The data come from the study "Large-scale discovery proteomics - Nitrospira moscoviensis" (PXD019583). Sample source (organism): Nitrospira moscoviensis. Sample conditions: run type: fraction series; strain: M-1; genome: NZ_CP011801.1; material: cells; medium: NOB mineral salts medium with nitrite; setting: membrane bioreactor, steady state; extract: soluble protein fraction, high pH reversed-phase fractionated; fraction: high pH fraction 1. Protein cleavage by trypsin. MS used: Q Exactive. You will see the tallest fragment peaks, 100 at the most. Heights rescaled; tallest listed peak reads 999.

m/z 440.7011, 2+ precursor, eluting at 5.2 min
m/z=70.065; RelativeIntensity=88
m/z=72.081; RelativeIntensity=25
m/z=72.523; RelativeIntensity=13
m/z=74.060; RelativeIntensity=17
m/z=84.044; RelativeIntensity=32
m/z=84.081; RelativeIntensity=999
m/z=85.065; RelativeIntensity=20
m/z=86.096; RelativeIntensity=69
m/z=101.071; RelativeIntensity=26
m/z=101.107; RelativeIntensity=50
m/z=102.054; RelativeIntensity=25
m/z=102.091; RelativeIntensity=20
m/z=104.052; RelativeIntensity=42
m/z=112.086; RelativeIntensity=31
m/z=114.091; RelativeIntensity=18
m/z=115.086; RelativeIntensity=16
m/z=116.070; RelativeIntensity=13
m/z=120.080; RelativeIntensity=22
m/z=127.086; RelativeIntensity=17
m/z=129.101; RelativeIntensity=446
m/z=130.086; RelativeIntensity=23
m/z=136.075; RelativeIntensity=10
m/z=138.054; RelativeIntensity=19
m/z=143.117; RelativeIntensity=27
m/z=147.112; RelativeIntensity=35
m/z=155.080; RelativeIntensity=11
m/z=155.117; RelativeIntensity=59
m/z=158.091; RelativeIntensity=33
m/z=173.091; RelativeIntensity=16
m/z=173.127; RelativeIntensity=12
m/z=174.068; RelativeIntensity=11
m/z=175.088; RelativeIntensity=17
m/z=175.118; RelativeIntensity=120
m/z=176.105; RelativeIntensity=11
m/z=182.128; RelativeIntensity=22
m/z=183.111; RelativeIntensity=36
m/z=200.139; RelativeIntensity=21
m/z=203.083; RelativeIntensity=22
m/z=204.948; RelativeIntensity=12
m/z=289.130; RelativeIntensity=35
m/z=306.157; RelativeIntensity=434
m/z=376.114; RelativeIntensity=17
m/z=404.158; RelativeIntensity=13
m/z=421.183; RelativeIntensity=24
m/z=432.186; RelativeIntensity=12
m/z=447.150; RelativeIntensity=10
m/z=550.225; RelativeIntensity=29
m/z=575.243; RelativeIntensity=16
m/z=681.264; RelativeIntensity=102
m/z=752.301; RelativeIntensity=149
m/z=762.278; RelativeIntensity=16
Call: KAMEDMR
Confidence: 99%
Calculated monoisotopic mass: 879.3943 Da | Precursor mass error: -7.5 ppm | Bonds covered: 6 of 6 | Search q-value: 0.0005 | Protein's organism: Nitrospira moscoviensis | Residues whose order the peaks leave open: none
Assignments: y1 (175.12) | y2 (306.16) | y3 (421.18) | y4 (550.23) | y5 (681.26) | y6 (752.30) | b2 (200.14) | b5 (575.24) | y1-17 (158.09) | y2-17 (289.13) | y3-17 (404.16) | b2-18 (182.13) | b2-17 (183.11) | a1 (101.11) | parent-17^2 (432.19) | int MED (376.11) | int AMED (447.15) | immonium E-18 (84.04) | immonium K-17 (84.08) | immonium E (102.05) | immonium M (104.05) | immonium R-17 (112.09)